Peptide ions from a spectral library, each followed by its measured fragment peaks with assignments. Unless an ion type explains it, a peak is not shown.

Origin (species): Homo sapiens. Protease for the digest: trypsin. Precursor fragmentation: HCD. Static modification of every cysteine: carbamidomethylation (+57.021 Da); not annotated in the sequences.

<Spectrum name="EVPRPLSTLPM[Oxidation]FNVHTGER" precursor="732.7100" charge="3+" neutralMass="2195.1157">
<mz>175.120 201.124 229.120 245.096 300.150 361.185 462.233 480.241 570.284 593.280 593.773 599.291 602.285 602.787 698.359 711.383 711.716 726.710 727.046 812.403 862.485 880.492 959.471 965.586 975.560 993.578 1106.499 1139.566 1203.558</mz>
<intensity>15 42 13 25 13 17 28 15 62 7 20 55 99 100 24 36 51 15 37 22 14 44 38 32 13 98 6 32 30</intensity>
<ann>"y1" "a2" "b2" "int PM[Oxidation]" "y5 2+" "y3" "y4" "y8 2+" "y10-CH4SO 2+" "y10-H2O 2+" "y10-NH3 2+" "y5" "y10 2+" "y10 2+ 13C" "y6" "prec-CH4SO 3+" "prec-CH4SO 3+ 13C" "prec-H2O 3+" "prec-NH3 3+" "y7" "b8-H2O" "b8" "y8" "a9" "b9-H2O" "b9" "y9" "y10-CH4SO" "y10"</ann>
</Spectrum>
Probability: 90%

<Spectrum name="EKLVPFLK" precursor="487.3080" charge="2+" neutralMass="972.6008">
<mz>120.081 129.103 130.087 147.113 217.134 240.135 242.187 245.129 258.145 260.198 353.220 358.214 371.230 407.266 452.288 504.320 603.394 696.408 716.473</mz>
<intensity>17 62 12 15 14 33 7 32 5 25 20 23 5 8 13 100 13 4 22</intensity>
<ann>"imm F" "y1-H2O" "y1-NH3" "y1" "int PF-CO" "b2-H2O" "y2-H2O" "int PF" "b2" "y2" "b3-H2O" "int PFL" "b3" "y3" "b4-H2O" "y4" "y5" "b6-H2O" "y6"</ann>
</Spectrum>
Probability: 99%